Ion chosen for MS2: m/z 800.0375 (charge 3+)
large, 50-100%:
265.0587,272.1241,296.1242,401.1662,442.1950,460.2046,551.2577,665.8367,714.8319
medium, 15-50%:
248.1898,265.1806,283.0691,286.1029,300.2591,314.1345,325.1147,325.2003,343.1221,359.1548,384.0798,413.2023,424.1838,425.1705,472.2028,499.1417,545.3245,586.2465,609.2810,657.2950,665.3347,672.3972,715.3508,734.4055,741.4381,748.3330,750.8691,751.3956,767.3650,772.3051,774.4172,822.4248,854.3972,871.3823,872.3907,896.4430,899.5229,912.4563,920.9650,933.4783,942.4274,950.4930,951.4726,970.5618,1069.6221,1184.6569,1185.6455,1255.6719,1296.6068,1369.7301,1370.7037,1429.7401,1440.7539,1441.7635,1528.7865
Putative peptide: VGDSTPVSEK[+4.0251]PVSAAVDANASES[+79.9663]P (strong, 95%)
PTMs: a SILAC label on K10 and phosphorylation on S23
Error: +0.8 ppm
Intensity explained: 44%
Bonds covered: 9 of 23
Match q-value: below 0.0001
From protein: Golgi reassembly-stacking protein 2 (GORASP2, Q9H8Y8)
Protein positions: 429-452
Neutral mass: 2397.091 Da
Residues whose order the peaks leave open: V1-D3, P6-E9, K10-A15, A18-A20, S21-E22, S23-P24
Marked peaks: y2-H2O (265.0587), b3 (272.1241), y2 (283.0691), y3-H3PO4 (314.1345), b4 (359.1548), internal-SES[+79.9663] (384.0798), y4-H3PO4 (401.1662), internal-PVSE (413.2023), b5-H2O (442.1950), b5 (460.2046), y5-H3PO4 (472.2028), y4 (499.1417), internal-PVSEK[+4.0251] (545.3245), y6-H3PO4 (586.2465), parent-H3PO4+++ (767.3650), y8-H3PO4 (772.3051), b17++ (822.4248), b9-H2O (854.3972), y9-H3PO4 (871.3823), b9 (872.3907), y19-H3PO4++ (920.9650), y10-H3PO4 (942.4274), b20++ (950.4930), y14-H3PO4 (1296.6068), b15 (1429.7401), b16 (1528.7865)

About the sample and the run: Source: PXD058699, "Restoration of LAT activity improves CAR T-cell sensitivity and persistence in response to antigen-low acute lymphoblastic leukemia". The biological material was derived from Homo sapiens. Peptides were produced with trypsin as the protease. Instrument and fragmentation method: Q Exactive HF-X, HCD.